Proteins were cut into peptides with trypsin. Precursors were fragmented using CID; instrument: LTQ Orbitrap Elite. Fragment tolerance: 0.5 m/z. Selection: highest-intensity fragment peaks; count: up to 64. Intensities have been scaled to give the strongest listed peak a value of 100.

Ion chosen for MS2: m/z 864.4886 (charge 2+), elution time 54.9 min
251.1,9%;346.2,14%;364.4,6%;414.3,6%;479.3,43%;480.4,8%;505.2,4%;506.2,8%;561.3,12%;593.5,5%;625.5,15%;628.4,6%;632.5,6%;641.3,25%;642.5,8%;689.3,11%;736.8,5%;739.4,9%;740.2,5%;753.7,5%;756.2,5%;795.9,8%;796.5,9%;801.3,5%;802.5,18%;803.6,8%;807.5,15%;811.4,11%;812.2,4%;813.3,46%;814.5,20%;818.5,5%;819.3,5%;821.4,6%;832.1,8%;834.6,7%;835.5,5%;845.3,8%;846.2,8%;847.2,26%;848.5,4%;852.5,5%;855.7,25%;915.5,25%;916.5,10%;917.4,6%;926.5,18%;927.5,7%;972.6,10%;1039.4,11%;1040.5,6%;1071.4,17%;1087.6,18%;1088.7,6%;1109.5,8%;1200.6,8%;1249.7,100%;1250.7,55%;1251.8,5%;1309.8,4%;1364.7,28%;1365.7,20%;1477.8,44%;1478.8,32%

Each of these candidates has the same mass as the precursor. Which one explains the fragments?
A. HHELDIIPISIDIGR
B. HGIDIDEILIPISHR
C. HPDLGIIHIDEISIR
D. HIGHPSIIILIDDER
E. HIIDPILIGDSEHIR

HIIDPILIGDSEHIR, listed as E. Matched fragment ions of the b and y series: 2 for A, 2 for B, 2 for C, 8 for D and 19 for E.

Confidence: fairly high
What each peak is: b2 at 251.1, b3-H2O at 346.2, b4 at 479.3, b4 iso1 at 480.4, y11^2 at 625.5, y5 at 641.3, y5 iso1 at 642.5, b6 at 689.3, y13^2 or y6-NH3 at 739.4, y6 at 756.2, y14^2 at 795.9, b7 at 802.5, b7 iso1 at 803.6, y7 at 813.3, y7 iso1 at 814.5, precursor-H2O^2 at 855.7, b8 at 915.5, b8 iso1 at 916.5, y8 at 926.5, y8 iso1 at 927.5, b9 at 972.6, y9 at 1039.4, y9 iso1 at 1040.5, b10 at 1087.6, b10 iso1 at 1088.7, y11 at 1249.7, y11 iso1 at 1250.7, y12 at 1364.7, y12 iso1 at 1365.7, y13 at 1477.8, y13 iso1 at 1478.8